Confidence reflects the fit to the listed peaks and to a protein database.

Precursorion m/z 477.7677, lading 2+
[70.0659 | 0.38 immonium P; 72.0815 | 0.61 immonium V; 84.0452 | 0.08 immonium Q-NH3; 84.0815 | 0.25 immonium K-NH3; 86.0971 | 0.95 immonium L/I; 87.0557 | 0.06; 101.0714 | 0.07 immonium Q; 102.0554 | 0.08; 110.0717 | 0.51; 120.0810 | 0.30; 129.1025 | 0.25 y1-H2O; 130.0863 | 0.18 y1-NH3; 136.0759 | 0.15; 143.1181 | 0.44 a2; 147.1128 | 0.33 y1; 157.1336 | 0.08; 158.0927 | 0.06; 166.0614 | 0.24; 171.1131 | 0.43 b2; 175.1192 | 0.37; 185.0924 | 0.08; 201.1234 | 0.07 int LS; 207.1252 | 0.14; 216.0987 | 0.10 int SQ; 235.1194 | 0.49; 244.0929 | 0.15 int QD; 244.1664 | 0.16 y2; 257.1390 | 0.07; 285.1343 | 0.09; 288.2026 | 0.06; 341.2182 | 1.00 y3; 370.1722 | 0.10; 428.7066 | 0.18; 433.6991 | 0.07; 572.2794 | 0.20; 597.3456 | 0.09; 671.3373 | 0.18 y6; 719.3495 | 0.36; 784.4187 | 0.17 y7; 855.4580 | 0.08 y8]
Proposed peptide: VALSQDPPK (almost certain, 99%)
Mods: none
Precursor mass error: +2.8 ppm
Backbone bonds with an ion: 6 of 8
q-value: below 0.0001

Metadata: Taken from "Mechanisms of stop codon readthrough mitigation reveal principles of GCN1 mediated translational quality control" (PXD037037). Organisms in this study: Caenorhabditis elegans and Homo sapiens. Proteolytic enzyme: trypsin. The peptide ions were fragmented by HCD; the mass spectrometer was Q Exactive HF.